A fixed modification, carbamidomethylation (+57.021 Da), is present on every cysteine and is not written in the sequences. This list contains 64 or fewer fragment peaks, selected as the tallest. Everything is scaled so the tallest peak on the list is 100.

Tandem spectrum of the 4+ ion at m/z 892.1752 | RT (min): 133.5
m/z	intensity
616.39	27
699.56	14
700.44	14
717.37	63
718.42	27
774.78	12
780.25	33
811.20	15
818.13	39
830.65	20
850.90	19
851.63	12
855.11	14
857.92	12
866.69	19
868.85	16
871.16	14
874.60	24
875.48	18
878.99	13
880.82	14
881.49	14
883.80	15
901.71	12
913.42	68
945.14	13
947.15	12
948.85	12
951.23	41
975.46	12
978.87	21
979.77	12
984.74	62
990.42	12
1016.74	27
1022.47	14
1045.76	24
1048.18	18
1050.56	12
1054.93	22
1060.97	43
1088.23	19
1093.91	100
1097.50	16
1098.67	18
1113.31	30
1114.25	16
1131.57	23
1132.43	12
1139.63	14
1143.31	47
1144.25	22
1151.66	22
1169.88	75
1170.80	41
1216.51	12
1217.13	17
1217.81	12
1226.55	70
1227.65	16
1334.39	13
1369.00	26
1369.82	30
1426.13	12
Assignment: GAGDENFDHLRYEGFGPSGSMLIVDALTNNVNR (prob. 99%)
Intensity explained: 30%
Bonds covered: 8 of 32
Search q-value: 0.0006
Protein: Probable transcriptional regulatory protein NWMN_0638 (NWMN_0638, A6QEX8)
Taxon: Staphylococcus aureus
Precursor neutral mass: 3564.672 Da
Annotation: 616.39 [y5]; 717.37 [y6 +T]; 830.65 [y7 +L]; 855.11 [b15²⁺]; 975.46 [b18²⁺ +GPS]; 1113.31 [b21²⁺ +GSM]; 1169.88 [b22²⁺ +L]; 780.25 [b22³⁺]; 1226.55 [b23²⁺ +I]; 818.13 [b23³⁺]; 1369.00 [b26²⁺ +VDA]; 700.44 [y6-NH3]; 874.60 [b16-H2O²⁺]; 718.42 [y6+i]

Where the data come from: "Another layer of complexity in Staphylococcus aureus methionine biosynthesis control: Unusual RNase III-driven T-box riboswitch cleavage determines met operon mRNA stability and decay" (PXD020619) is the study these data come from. The sample was taken from Staphylococcus aureus subsp. aureus str. Newman. Conditions of this sample: strain: Newman; material: cells; medium: chemically defined medium without methionine; treatment: methionine addition after methionine deprivation; dose: 10 mM methionine; time: 240 min after methionine addition; method: Orbitrap Elite, label-free. Protein digestion was performed with trypsin. Method used for fragmentation: CID. Fragment tolerance: 0.5 m/z.